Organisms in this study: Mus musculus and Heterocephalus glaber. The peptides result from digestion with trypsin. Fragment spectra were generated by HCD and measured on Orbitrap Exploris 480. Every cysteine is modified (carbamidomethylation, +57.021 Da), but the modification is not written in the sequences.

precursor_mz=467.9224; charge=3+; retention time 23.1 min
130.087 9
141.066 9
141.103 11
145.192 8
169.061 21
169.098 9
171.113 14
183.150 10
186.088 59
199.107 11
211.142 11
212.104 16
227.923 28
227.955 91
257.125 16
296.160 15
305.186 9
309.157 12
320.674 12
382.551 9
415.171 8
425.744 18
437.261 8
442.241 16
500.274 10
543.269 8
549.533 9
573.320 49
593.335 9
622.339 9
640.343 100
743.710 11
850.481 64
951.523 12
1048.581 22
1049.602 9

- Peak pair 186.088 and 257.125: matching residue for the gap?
  Between the peaks lies a gap of 71.037, matching alanine (A), for which the residue mass is 71.037.

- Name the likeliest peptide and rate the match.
  ANAPPTPLPTHGTK
Assignment confidence: very high

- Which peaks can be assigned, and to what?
  130.087 is y1-17, 141.103 is internal-AP-28, 169.061 is b2-17, 169.098 is internal-AP, 171.113 is internal-PT-28, 183.150 is internal-PL-28, 186.088 is b2, 199.107 is internal-PT, 211.142 is internal-PL, 257.125 is b3, 296.160 is internal-PPT, 305.186 is y3, 320.674 is y6^2, 382.551 is y11^3, 425.744 is y8^2, 442.241 is y4, 573.320 is y11^2, 640.343 is y6, 850.481 is y8, 951.523 is y9, 1048.581 is y10